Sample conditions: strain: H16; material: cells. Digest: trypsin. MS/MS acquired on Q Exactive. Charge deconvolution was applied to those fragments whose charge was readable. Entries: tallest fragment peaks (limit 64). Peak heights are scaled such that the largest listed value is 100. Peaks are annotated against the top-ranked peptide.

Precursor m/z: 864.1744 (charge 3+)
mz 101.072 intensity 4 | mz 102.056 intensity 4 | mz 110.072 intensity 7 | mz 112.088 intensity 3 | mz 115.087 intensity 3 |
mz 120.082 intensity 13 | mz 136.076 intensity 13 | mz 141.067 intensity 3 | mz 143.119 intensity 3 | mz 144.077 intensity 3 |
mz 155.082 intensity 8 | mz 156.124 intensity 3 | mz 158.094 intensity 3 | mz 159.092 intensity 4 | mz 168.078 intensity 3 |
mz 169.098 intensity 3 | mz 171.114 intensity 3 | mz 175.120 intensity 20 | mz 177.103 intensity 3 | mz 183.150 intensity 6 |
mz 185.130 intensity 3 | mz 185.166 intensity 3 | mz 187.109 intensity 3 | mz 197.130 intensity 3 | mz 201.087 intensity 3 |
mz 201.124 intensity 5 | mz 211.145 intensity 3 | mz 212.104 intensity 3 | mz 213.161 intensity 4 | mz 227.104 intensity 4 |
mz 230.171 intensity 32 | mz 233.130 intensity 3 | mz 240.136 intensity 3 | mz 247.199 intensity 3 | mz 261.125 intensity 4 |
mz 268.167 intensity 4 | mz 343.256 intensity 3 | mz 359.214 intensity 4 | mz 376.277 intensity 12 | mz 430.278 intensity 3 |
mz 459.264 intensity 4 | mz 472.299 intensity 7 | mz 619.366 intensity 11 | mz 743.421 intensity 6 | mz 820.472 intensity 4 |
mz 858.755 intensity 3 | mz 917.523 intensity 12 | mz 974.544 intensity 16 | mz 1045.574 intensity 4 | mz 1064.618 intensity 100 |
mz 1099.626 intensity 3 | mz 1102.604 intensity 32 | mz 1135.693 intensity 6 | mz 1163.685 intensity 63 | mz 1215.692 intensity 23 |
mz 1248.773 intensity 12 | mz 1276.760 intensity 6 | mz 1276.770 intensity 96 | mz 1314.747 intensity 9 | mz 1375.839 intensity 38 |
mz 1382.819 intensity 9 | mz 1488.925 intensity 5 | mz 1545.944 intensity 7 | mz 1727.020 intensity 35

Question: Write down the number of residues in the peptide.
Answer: Its length is 21 residues.

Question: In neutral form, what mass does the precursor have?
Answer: From (m/z − 1.00728) × 3 we get 2589.501 Da.

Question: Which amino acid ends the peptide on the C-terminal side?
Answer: That is arginine (R).

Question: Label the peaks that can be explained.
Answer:
- 175.120: y1
- 430.278: y4
- 820.472: y8
- 917.523: y9
- 459.264: y9²⁺
- 974.544: y10
- 1045.574: y11
- 1102.604: y12
- 1215.692: y13
- 1314.747: y14
- 1064.618: b5
- 1163.685: b6
- 1276.770: b7
- 1375.839: b8
- 1488.925: b9
- 1545.944: b10
- 158.094: y1-NH3
- 1135.693: a6
- 1248.773: a7
- 143.119: internal-IG-CO
- 155.082: internal-GP
- 171.114: internal-IG
- 185.130: internal-IA
- 185.166: internal-VL-CO
- 212.104: internal-GPG
- 213.161: internal-VL
- 101.072: imm. Q
- 112.088: imm. R-NH3
- 120.082: imm. F
- 136.076: imm. Y
- 230.171: cleaved tag

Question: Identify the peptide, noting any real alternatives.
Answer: [TMT6plex]-SK[TMT6plex]QFDVLVIGAGPGGYIAAIR, almost certain

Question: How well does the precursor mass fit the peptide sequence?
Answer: Compared with the calculated m/z (864.1756), the error amounts to -1.3 ppm.

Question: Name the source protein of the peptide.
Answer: Dihydrolipoyl dehydrogenase (odhL, P52992), residues 2 to 22.

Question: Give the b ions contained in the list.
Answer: b5, b6, b7, b8, b9 and b10.